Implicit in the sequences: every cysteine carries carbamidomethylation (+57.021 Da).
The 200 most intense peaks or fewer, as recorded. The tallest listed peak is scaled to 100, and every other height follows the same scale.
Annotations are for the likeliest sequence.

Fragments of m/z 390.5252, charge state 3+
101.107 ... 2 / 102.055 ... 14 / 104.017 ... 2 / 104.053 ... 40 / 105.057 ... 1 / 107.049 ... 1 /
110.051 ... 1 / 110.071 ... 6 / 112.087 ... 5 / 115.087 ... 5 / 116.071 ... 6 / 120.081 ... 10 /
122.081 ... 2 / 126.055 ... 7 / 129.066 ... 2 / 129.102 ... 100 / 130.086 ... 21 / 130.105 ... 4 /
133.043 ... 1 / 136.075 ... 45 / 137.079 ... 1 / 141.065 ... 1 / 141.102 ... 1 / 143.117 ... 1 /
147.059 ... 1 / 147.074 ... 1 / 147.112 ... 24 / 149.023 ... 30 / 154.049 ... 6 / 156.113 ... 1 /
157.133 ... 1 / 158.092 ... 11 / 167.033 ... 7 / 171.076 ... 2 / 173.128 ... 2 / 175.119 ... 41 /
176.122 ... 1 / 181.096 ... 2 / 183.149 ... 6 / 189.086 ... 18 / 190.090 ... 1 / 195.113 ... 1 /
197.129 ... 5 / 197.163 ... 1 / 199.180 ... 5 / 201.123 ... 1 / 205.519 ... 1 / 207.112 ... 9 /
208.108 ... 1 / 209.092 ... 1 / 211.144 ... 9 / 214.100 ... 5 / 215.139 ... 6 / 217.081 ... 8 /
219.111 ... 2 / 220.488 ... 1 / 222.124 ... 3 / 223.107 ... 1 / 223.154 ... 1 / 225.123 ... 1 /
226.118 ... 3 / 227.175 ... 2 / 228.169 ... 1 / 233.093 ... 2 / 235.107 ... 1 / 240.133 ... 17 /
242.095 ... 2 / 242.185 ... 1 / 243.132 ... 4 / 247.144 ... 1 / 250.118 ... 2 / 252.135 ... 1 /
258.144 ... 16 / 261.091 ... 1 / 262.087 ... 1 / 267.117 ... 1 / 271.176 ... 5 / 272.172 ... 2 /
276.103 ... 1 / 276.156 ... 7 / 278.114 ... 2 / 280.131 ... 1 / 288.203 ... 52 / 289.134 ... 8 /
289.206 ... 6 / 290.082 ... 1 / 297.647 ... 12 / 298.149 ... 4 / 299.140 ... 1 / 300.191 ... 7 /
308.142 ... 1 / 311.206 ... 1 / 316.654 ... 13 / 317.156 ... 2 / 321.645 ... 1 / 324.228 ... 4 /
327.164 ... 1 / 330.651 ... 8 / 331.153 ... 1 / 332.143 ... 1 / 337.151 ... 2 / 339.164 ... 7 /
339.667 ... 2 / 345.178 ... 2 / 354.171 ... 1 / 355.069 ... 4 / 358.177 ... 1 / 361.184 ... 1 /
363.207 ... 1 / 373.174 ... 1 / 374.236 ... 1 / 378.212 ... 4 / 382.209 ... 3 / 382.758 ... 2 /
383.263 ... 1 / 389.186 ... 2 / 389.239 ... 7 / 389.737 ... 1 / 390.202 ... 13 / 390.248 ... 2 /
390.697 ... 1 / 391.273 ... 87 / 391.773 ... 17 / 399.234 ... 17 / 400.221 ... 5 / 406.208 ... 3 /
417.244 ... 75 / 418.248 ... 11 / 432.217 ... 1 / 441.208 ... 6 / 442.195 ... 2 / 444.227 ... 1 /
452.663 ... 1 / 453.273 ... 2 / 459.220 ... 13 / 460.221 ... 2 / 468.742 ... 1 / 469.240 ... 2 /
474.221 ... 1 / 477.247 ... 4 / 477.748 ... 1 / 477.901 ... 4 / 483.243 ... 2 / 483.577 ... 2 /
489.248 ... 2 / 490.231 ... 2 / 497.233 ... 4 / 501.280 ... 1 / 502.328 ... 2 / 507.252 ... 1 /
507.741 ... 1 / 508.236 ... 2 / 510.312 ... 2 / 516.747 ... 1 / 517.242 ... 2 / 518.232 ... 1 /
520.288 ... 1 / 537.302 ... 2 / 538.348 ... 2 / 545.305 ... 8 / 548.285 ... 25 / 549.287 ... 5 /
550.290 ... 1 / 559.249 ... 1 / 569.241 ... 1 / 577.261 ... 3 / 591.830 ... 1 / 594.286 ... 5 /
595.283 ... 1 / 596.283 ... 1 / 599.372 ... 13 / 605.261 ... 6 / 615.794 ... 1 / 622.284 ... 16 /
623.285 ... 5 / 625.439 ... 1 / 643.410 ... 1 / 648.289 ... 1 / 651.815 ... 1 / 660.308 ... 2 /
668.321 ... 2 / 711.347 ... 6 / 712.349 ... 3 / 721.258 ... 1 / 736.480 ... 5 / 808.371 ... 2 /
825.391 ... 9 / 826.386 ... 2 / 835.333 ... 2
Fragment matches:
| m/z | ion |
|---|---|
| 175.119 | y1 +R |
| 288.203 | y2 +L |
| 417.244 | y3 +E |
| 548.285 | y4 +M |
| 711.347 | y5 +Y |
| 825.391 | y6 +N |
| 477.247 | y7^2+ +K |
| 217.081 | b2 +SE |
| 345.178 | b3 +K |
| 459.220 | b4 +N |
| 622.284 | b5 +Y |
| 158.092 | y1-NH3 |
| 271.176 | y2-NH3 |
| 399.234 | y3-H2O |
| 400.221 | y3-NH3 |
| 808.371 | y6-NH3 |
| 327.164 | b3-H2O |
| 441.208 | b4-H2O |
| 442.195 | b4-NH3 |
| 605.261 | b5-NH3 |
| 189.086 | a2 |
| 594.286 | a5 |
| 215.139 | EL-CO internal |
| 225.123 | EL-H2O internal |
| 233.093 | ME-CO internal |
| 240.133 | EK-H2O internal |
| 243.132 | EL internal |
| 250.118 | NY-CO internal |
| 258.144 | EK internal |
| 261.091 | ME internal |
| 278.114 | NY internal |
| 406.208 | KNY internal |
| 101.107 | immonium K |
| 102.055 | immonium E |
| 104.053 | immonium M |
| 112.087 | immonium R-NH3 |
| 136.075 | immonium Y |
| 105.057 | immonium M M+1 |
| 137.079 | immonium Y M+1 |
| 176.122 | y1 M+1 |
| 190.090 | a2 M+1 |
| 289.206 | y2 M+1 |
| 418.248 | y3 M+1 |
| 460.221 | b4 M+1 |
| 477.748 | y7^2+ M+1 |
| 549.287 | y4 M+1 |
| 550.290 | y4 M+2 |
| 623.285 | b5 M+1 |
| 712.349 | y5 M+1 |
Best candidate: SEKNYMELR (prob. 0.99)
Modifications: none
Monoisotopic mass: 1168.5547 Da
Intensity explained: 45%
Species: Homo sapiens
Neutral mass: 1168.554 Da
Residues whose order the peaks leave open: S1-E2

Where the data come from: Origin (species): Homo sapiens. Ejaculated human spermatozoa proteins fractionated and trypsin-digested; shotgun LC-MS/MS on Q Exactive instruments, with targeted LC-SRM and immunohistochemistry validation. Experimental condition: material: ejaculated spermatozoa. Peptides were produced with trypsin as the protease. The experiment used HCD for fragmentation.